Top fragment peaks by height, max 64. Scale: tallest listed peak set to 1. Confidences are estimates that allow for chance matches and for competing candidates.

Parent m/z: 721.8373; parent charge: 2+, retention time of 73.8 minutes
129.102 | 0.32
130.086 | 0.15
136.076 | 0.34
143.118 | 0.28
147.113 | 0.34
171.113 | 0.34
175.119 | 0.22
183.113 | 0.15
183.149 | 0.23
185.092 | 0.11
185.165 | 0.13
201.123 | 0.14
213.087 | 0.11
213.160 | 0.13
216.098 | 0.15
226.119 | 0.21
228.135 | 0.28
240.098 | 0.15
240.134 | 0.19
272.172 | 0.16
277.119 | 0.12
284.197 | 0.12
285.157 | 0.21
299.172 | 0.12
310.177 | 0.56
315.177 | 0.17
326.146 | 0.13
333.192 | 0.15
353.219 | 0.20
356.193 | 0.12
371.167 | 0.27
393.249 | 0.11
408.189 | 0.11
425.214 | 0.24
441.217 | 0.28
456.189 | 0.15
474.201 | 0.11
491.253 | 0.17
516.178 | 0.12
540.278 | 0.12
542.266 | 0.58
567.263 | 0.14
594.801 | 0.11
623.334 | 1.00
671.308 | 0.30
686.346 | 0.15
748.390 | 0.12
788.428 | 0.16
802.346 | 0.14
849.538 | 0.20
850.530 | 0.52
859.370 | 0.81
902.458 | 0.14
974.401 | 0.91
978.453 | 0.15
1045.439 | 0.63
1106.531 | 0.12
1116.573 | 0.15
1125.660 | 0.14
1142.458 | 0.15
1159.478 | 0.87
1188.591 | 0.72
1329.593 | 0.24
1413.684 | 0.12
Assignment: LGINADGMETMYK (prob. 99%)
Modified residues: none; Calculated monoisotopic mass: 1441.6581 Da; Error: +1.3 ppm; Source protein: Large ribosomal subunit protein uL18 (g.16871, A0A1B6FEB1); Protein positions: 229-241; Order not shown by the fragments: none
Fragment assignments:
129.102 | 0.32 "y1-H2O"
130.086 | 0.15 "y1-NH3"
136.076 | 0.34 "immonium Y"
143.118 | 0.28 "a2"
147.113 | 0.34 "y1"
171.113 | 0.34 "b2"
175.119 | 0.22 "none"
183.113 | 0.15 "none"
183.149 | 0.23 "none"
185.092 | 0.11 "none"
185.165 | 0.13 "none"
201.123 | 0.14 "none"
213.087 | 0.11 "none"
213.160 | 0.13 "none"
216.098 | 0.15 "none"
226.119 | 0.21 "none"
228.135 | 0.28 "internal IN"
240.098 | 0.15 "none"
240.134 | 0.19 "none"
272.172 | 0.16 "none"
277.119 | 0.12 "none"
284.197 | 0.12 "b3"
285.157 | 0.21 "internal GIN"
299.172 | 0.12 "internal INA"
310.177 | 0.56 "y2"
315.177 | 0.17 "none"
326.146 | 0.13 "none"
333.192 | 0.15 "none"
353.219 | 0.20 "none"
356.193 | 0.12 "internal GINA"
371.167 | 0.27 "none"
393.249 | 0.11 "none"
408.189 | 0.11 "none"
425.214 | 0.24 "none"
441.217 | 0.28 "y3"
456.189 | 0.15 "none"
474.201 | 0.11 "none"
491.253 | 0.17 "none"
516.178 | 0.12 "none"
540.278 | 0.12 "none"
542.266 | 0.58 "y4"
567.263 | 0.14 "none"
594.801 | 0.11 "none"
623.334 | 1.00 "none"
671.308 | 0.30 "y5"
686.346 | 0.15 "none"
748.390 | 0.12 "none"
788.428 | 0.16 "none"
802.346 | 0.14 "y6"
849.538 | 0.20 "none"
850.530 | 0.52 "none"
859.370 | 0.81 "y7"
902.458 | 0.14 "none"
974.401 | 0.91 "y8"
978.453 | 0.15 "none"
1045.439 | 0.63 "y9"
1106.531 | 0.12 "none"
1116.573 | 0.15 "none"
1125.660 | 0.14 "none"
1142.458 | 0.15 "y10-NH3"
1159.478 | 0.87 "y10"
1188.591 | 0.72 "none"
1329.593 | 0.24 "y12"
1413.684 | 0.12 "none"

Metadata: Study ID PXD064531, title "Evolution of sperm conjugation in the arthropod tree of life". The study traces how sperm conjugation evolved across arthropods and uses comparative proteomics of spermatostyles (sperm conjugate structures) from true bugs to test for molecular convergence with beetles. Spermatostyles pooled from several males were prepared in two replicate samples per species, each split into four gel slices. Sample conditions: organism: Cuerna striata; material: spermatostyles (pooled from several males); extract: SDS-PAGE gel slice, in-gel tryptic digest; fraction: gel slice 3. Cleavage enzyme: trypsin. These spectra were measured on Orbitrap Fusion Lumos.